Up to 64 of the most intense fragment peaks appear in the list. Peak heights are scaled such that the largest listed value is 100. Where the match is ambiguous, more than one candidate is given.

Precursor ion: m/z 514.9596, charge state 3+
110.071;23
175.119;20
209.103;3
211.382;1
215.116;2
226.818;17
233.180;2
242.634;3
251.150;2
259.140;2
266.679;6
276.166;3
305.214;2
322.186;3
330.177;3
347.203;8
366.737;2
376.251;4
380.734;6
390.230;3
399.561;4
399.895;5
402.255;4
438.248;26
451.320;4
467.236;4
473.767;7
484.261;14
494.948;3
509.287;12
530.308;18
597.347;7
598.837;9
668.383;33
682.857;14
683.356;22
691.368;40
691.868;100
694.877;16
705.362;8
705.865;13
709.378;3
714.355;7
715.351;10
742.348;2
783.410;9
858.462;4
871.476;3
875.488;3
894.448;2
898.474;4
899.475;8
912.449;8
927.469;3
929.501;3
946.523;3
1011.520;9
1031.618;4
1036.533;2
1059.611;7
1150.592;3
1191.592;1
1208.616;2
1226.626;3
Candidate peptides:
#1 [TMTpro]-ARVEDALHATR, probability 99%
Chemical formula: C59[13C]7H112N20[15N]2O20
Calculated mass: 1541.8599 Da
Mass error: -1.9 ppm
Bond coverage: 10 of 10
Residues whose order the peaks leave open: none
Marked peaks:
- 110.071: immonium H
- 175.119: y_1+
- 209.103: internal HA
- 242.634: y_4++
- 251.150: internal LH
- 259.140: y_2-NH3+
- 266.679: b_2++
- 276.166: y_2+
- 305.214: tag ion
- 322.186: internal ALH
- 330.177: y_3-NH3+
- 347.203: y_3+
- 376.251: b_1+
- 380.734: b_4++
- 438.248: b_5++
- 467.236: y_4-NH3+
- 473.767: b_6++
- 484.261: y_4+
- 509.287: p-NH3+++
- 530.308: b_7++
- 597.347: y_5+
- 598.837: b_8++
- 668.383: y_6+
- 783.410: y_7+
- 858.462: b_5-NH3+
- 875.488: b_5+
- 894.448: y_8-H2O+
- 912.449: y_8+
- 929.501: b_6-NH3+
- 946.523: b_6+
- 1011.520: y_9+
- 1031.618: a_7+
- 1059.611: b_7+
- 1150.592: y_10-NH3+

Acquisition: The digesting enzyme was trypsin. The measurements were made on Orbitrap Fusion Lumos.